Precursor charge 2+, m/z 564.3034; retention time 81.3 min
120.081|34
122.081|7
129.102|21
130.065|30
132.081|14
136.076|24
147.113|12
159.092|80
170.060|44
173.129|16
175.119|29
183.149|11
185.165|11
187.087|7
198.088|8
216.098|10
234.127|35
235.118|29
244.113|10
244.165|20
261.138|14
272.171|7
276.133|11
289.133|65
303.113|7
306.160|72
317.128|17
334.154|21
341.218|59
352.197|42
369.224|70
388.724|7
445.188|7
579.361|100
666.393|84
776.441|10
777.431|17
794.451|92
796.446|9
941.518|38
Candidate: WFQSPIPPR
Estimated probability: 0.99
Elemental formula: C55H78N14O12
Matched intensity: 61%
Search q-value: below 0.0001
Measured neutral mass: 1126.592 Da
Peak annotations:
120.081|34 [imm(F)]
122.081|7 [none]
129.102|21 [none]
130.065|30 [none]
132.081|14 [none]
136.076|24 [none]
147.113|12 [none]
159.092|80 [imm(W)]
170.060|44 [none]
173.129|16 [none]
175.119|29 [y1]
183.149|11 [none]
185.165|11 [none]
187.087|7 [none]
198.088|8 [internal QS-H2O]
216.098|10 [internal QS]
234.127|35 [none]
235.118|29 [none]
244.113|10 [none]
244.165|20 [none]
261.138|14 [none]
272.171|7 [y2]
276.133|11 [internal FQ]
289.133|65 [none]
303.113|7 [none]
306.160|72 [a2]
317.128|17 [none]
334.154|21 [b2]
341.218|59 [none]
352.197|42 [y3-NH3]
369.224|70 [y3]
388.724|7 [y7-H2O 2+]
445.188|7 [b3-NH3]
579.361|100 [y5]
666.393|84 [y6]
776.441|10 [y7-H2O]
777.431|17 [y7-NH3]
794.451|92 [y7]
796.446|9 [none]
941.518|38 [y8]

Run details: Material from Cupriavidus metallidurans CH34 was analysed. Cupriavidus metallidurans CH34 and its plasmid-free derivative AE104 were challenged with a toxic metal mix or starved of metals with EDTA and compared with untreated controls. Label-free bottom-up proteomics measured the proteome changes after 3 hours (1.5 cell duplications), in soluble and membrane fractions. Sample details: medium: Tris-buffered mineral salt medium with sodium gluconate. enzyme=trypsin. Data were collected with HCD fragmentation on Orbitrap Exploris 480.